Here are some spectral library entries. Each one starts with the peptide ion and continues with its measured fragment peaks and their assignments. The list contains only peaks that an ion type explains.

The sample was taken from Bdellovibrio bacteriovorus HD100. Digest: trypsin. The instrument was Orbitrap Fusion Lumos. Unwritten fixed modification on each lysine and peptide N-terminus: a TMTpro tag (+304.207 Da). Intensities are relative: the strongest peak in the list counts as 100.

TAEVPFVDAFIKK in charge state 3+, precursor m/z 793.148
705.408 [100] (b4),
606.340 [67] (b3),
837.015 [37] (y9^2),
607.908 [35] (y5^2),
451.320 [28] (y1),
1673.025 [25] (y9),
883.619 [23] (y2),
305.214 [18] (intact tag),
459.222 [15] (internal PFVD),
406.261 [14] (b1),
1163.626 [14] (b8),
677.418 [14] (a4),
1214.801 [14] (y5),
477.299 [10] (b2),
1329.830 [10] (y6),
949.527 [10] (b6),
498.856 [10] (y3^2),
1048.594 [9] (b7),
1381.722 [9] (b10),
996.703 [8] (y3),
1143.771 [8] (y4),
578.347 [8] (a3),
572.392 [7] (y4^2)
Confidence: near certain

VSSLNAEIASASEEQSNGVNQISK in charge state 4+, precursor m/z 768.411
538.351 [100] (y2),
1005.552 [46] (b7),
438.759 [43] (y5-NH3^2),
651.436 [30] (y3),
451.319 [25] (y1),
691.430 [25] (b4),
805.472 [21] (b5),
578.346 [20] (b3),
893.542 [16] (y5),
876.510 [16] (b6),
404.282 [15] (b1),
560.330 [14] (b3-H2O),
1118.638 [8] (b8),
779.492 [7] (y4),
243.108 [6] (internal NQ),
201.087 [5] (internal AE),
315.129 [5] (internal NAE),
258.107 [4] (internal EQ)
Confidence: near certain

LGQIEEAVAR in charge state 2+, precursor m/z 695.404
972.509 [100] (y9),
545.302 [77] (y5),
416.260 [72] (y4),
716.461 [55] (b4),
603.379 [55] (b3),
1045.580 [53] (b7),
418.297 [48] (b1),
974.544 [46] (b6),
845.501 [46] (b5),
305.214 [33] (intact tag),
229.128 [27] (y2-NH3),
787.424 [26] (y7)
Confidence: near certain

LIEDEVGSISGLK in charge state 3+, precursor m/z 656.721
904.493 [100] (b5),
708.456 [77] (y4),
451.319 [66] (y1),
775.450 [50] (b4),
621.424 [48] (y3),
1129.604 [31] (b8-H2O),
531.381 [30] (b2),
660.424 [28] (b3),
418.298 [23] (b1),
564.402 [20] (y2),
1003.561 [16] (b6),
245.076 [15] (internal ED),
1060.582 [9] (b7),
1147.614 [9] (b8),
876.499 [6] (a5),
201.123 [6] (internal SI),
965.593 [5] (y7),
821.539 [5] (y5),
305.214 [5] (intact tag),
390.303 [5] (a1),
886.483 [4] (b5-H2O),
690.446 [4] (y4-H2O),
240.133 [3] (internal GSI-H2O),
227.066 [3] (internal ED-H2O),
374.118 [3] (internal EDE),
356.109 [3] (internal EDE-H2O),
358.160 [3] (internal IED),
258.144 [3] (internal GSI)
Confidence: near certain